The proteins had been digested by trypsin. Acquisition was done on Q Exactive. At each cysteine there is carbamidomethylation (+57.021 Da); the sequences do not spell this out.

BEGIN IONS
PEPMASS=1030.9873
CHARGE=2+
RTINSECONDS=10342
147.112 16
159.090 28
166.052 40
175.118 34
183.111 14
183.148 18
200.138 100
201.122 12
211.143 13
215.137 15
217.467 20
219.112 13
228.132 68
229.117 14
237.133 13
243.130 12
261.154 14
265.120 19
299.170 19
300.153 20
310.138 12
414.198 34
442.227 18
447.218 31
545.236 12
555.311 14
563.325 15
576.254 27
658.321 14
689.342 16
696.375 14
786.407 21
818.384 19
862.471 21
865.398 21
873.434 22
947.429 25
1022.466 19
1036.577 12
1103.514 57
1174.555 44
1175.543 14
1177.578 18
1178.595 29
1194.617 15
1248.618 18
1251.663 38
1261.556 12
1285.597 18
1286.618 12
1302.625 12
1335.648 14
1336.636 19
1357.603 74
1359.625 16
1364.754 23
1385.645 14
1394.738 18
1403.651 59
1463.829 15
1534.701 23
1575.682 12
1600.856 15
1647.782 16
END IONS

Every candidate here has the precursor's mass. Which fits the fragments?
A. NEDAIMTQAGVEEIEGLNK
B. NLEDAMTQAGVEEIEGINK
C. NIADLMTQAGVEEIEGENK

Answer: C (NIADLMTQAGVEEIEGENK).

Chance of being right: 0.90
Annotated peaks: y_1 at 147.112 | a_2 at 200.138 | int. DL-CO at 201.122 | int. EI-CO at 215.137 | b_2 at 228.132 | int. DL at 229.117 | int. EI at 243.130 | y_2 at 261.154 | b_3 at 299.170 | int. IAD at 300.153 | b_4 at 414.198 | y_4 at 447.218 | y_5 at 576.254 | b_6 at 658.321 | y_6 at 689.342 | y_7 at 818.384 | y_8 at 947.429 | prec-NH3++ at 1022.466 | y_10 at 1103.514 | y_11 at 1174.555 | y_12-NH3 at 1285.597 | y_12 at 1302.625 | y_13-H2O at 1385.645 | y_13 at 1403.651 | y_14 at 1534.701 | y_15 at 1647.782